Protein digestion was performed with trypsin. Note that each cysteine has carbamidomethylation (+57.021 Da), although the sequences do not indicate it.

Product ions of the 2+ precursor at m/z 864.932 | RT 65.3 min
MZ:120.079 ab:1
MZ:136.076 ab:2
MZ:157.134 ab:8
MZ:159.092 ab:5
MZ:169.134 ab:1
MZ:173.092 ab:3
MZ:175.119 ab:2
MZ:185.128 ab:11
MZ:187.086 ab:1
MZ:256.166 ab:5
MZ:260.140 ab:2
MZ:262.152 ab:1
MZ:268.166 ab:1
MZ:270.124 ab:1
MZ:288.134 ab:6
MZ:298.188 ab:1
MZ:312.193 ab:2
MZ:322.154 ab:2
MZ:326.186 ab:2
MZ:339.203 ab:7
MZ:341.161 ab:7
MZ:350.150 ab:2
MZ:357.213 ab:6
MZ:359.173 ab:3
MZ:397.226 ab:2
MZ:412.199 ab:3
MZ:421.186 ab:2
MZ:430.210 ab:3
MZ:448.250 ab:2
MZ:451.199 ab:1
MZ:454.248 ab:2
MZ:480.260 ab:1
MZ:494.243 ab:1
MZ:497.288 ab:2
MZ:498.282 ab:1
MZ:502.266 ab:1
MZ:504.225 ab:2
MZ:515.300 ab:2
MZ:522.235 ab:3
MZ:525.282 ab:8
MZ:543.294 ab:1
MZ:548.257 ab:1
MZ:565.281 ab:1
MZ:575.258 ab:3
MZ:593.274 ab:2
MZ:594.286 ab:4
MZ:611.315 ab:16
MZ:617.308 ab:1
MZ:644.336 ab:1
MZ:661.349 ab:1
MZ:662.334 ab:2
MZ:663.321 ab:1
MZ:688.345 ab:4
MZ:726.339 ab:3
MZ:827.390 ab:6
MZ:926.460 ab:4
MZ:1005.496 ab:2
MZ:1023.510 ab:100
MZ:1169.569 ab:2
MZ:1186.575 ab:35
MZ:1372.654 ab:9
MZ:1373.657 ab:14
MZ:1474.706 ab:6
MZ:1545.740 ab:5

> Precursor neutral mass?
In daltons, 1727.849, from (m/z − 1.00728) × 2.

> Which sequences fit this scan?
AIATWYPVTDYSVSR (99%)

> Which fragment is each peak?
y1+ 175.12 | y2+ 262.15 | y4+ 448.25 | y5+ 611.32 | y6+ 726.34 | y7+ 827.39 | y8+ 926.46 | y9+ 1023.51 | y10+ 1186.58 | y11+ 1372.65 | b2+ 185.13 | b3+ 256.17 | b4+ 357.21 | b5+ 543.29 | y5-NH3+ 594.29 | y9-H2O+ 1005.50 | b4-H2O+ 339.20 | b5-H2O+ 525.28 | b6-H2O+ 688.35 | a2+ 157.13 | a5+ 515.30 | int(AT) 173.09 | int(TW-CO) 260.14 | int(TW-H2O) 270.12 | int(TW) 288.13 | int(WY-CO) 322.15 | int(ATW-H2O) 341.16 | int(WY) 350.15 | int(ATW) 359.17 | int(TWY) 451.20 | int(ATWY) 522.24 | Imm-Y 136.08 | Imm-W 159.09 | y11+ iso1 1373.66

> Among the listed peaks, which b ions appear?
b2, b3, b4 and b5.

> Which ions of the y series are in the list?
y1, y2, y4, y5, y6, y7, y8, y9, y10 and y11.